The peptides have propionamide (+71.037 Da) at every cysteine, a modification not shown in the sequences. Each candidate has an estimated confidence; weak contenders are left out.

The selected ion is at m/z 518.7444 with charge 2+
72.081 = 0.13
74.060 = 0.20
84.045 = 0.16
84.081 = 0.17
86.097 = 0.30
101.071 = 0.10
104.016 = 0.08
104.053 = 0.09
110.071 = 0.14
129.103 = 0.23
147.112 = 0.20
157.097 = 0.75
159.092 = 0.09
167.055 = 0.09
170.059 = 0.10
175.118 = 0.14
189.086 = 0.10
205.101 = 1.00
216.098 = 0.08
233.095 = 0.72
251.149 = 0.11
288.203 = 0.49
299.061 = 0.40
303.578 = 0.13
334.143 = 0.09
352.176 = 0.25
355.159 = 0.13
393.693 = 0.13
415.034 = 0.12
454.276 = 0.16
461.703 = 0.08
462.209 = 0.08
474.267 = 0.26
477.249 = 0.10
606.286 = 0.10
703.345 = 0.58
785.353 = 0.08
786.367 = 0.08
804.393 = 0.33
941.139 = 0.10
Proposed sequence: TMTPEQMAK
Match confidence: secure
Modified residues: none | Chemical formula: C42H73N11O15S2 | Precursor mass error: +1.3 ppm | Protein match: Unconventional myosin-VI (MYO6, E1BPK6) | Position in protein: 1053-1061 | Protein's organism: Bos taurus | Observed mass: 1035.474 Da | Residues the ladder does not order: T1-M2, Q6-A8
Matched peaks: 147.112 y1, 477.249 y4, 606.286 y5, 703.345 y6, 352.176 y6 2+, 804.393 y7, 233.095 b2, 334.143 b3, 129.103 y1-H2O, 393.693 y7-H2O 2+, 74.060 a1, 205.101 a2, 355.159 PEQ internal, 84.045 imm. E-H2O, 84.081 imm. K-NH3, 101.071 imm. Q, 104.053 imm. M

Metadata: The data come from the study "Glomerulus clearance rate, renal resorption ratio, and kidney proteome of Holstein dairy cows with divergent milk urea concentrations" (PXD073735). Sample: Bos taurus. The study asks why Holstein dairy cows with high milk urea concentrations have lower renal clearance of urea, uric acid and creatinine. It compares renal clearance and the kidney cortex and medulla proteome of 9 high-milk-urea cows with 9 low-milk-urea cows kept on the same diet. Sample conditions: strain: German Holstein; material: kidney cortex and medulla; medium: total mixed ration, 15% crude protein. Cleavage enzyme: trypsin. Mass spectrometer: Q Exactive HF.